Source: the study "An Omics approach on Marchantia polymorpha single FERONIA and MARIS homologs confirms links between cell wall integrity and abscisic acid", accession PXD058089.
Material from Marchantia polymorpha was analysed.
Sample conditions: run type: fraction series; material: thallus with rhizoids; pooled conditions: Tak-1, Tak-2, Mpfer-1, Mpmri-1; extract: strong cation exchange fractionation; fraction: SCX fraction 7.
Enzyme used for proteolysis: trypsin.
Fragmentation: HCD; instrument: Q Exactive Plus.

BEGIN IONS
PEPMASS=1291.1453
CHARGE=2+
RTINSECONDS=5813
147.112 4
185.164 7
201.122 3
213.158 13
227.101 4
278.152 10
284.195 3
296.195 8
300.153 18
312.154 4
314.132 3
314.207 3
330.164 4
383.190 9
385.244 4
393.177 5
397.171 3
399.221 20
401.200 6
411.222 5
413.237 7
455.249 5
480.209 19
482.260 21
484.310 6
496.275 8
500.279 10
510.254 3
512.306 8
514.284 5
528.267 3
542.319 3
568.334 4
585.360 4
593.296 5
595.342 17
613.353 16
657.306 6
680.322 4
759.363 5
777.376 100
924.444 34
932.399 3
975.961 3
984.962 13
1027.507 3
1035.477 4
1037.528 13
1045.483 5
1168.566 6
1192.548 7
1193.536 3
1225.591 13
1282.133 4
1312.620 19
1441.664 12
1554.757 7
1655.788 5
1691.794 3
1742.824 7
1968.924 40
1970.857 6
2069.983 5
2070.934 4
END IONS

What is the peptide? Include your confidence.
VLADLTPESTLESGMLFPSISDMK
ID confidence: 0.99

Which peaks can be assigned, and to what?
147.112 [y1]; 278.152 [y2]; 393.177 [y3]; 480.209 [y4]; 593.296 [y5]; 680.322 [y6]; 777.376 [y7]; 924.444 [y8]; 1037.528 [y9]; 1168.566 [y10]; 1225.591 [y11]; 1312.620 [y12]; 1441.664 [y13]; 1554.757 [y14]; 1655.788 [y15]; 1742.824 [y16]; 1968.924 [y18]; 984.962 [y18(2+)]; 2069.983 [y19]; 1035.477 [y19(2+)]; 213.158 [b2]; 284.195 [b3]; 399.221 [b4]; 512.306 [b5]; 613.353 [b6]; 759.363 [y7-18]; 975.961 [y18-18(2+)]; 595.342 [b6-18]; 185.164 [a2]; 484.310 [a5]; 585.360 [a6]; 1282.133 [p-18(2+)]; 201.122 [internal SI]; 227.101 [internal PE]; 300.153 [internal LAD]; 312.154 [internal DLT-18]; 314.132 [internal PES]; 330.164 [internal DLT]; 401.200 [internal ADLT]; 413.237 [internal LADL]; 528.267 [internal PESTL]; 657.306 [internal PESTLE]

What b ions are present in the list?
b2, b3, b4, b5 and b6.

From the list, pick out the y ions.
y1, y2, y3, y4, y5, y6, y7, y8, y9, y10, y11, y12, y13, y14, y15, y16, y18 and y19.

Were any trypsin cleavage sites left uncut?
There are none.